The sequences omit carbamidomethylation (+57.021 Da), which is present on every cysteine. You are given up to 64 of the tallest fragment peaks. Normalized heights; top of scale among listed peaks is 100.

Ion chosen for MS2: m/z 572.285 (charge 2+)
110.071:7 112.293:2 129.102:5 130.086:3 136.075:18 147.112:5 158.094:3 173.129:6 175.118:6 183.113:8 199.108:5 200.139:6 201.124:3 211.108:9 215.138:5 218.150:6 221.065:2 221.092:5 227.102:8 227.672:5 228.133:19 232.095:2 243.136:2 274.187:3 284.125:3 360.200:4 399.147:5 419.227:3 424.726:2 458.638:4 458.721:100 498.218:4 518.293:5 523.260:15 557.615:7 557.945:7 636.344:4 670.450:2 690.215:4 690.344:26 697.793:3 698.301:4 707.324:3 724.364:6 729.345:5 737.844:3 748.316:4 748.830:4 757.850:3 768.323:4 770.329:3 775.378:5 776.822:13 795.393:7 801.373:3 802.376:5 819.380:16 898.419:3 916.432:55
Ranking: {"LNPEGDVNSAK": "near certain"}
Formula: C47H78N14O19; From protein: RNA-binding protein 12 (RBM12, Q9NTZ6); Measured neutral mass: 1142.555 Da; Peptide ends: one end was not made by the enzyme; Order not fixed by the main ion series: L1-N2, G5-D6, N8-S9
What each peak is: 129.102 -> y1-H2O | 130.086 -> y1-NH3 | 147.112 -> y1 | 199.108 -> internal-PE-CO | 200.139 -> a2 | 201.124 -> y2-NH3 | 211.108 -> b2-NH3 | 218.150 -> y2 | 227.102 -> internal-PE | 228.133 -> b2 | 284.125 -> internal-PEG | 399.147 -> internal-PEGD | 419.227 -> y4 | 458.721 -> y9^2 | 498.218 -> internal-PEGDV | 518.293 -> y5 | 690.344 -> y7 | 707.324 -> b7-H2O | 801.373 -> y8-H2O | 819.380 -> y8 | 898.419 -> y9-H2O | 916.432 -> y9

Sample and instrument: The sample material stems from Homo sapiens. The sample: material: colon biopsy tissue; clinical group: severe ulcerative colitis; treatment: none (no infliximab history). Digestion of the proteins employed trypsin. MS instrument: Orbitrap Exploris 480 | fragmentation: HCD.